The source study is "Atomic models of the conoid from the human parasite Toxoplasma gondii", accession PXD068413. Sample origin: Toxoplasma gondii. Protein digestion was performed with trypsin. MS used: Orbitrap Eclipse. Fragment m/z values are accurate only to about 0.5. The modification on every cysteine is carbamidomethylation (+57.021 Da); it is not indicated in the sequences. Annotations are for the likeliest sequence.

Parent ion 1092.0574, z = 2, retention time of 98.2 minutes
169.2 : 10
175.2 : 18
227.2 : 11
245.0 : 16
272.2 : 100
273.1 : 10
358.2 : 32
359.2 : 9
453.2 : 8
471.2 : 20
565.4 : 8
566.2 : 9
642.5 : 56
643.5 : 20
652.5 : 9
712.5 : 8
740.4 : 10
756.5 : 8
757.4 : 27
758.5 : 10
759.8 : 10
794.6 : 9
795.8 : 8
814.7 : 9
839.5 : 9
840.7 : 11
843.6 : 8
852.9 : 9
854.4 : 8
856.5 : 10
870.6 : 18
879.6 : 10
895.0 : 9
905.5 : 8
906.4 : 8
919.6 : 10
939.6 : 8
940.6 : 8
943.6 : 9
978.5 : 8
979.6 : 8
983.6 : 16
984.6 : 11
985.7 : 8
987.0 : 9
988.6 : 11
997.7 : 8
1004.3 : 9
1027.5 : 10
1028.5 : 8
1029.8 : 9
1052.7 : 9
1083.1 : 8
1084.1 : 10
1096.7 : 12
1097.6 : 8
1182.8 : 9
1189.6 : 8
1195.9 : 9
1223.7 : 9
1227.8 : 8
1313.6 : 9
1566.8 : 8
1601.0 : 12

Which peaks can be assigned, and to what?
175.2 is y1 +R | 272.2 is y2 +P | 642.5 is y6 | 757.4 is y7 +D | 870.6 is y8 +I | 983.6 is y9 +L | 1096.7 is y10 +L | 1195.9 is y11 +V | 1027.5 is y19(2+) | 245.0 is b2 +ED | 358.2 is b3 +L | 471.2 is b4 +I | 758.5 is b7 +LSS | 988.6 is b9 +DD | 227.2 is b2-H2O | 453.2 is b4-H2O | 1182.8 is b11-H2O | 740.4 is b7-H2O or y7-NH3 | 1083.1 is precursor-H2O(2+) | 359.2 is b3 M+1 | 984.6 is y9 M+1 | 1097.6 is y10 M+1

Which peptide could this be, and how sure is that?
EDLILSSDDVLLIDPSADPR (almost certain)

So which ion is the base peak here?
The ion at m/z 272.2 is y2, corresponding to the last 2 residues (PR), charge 1+.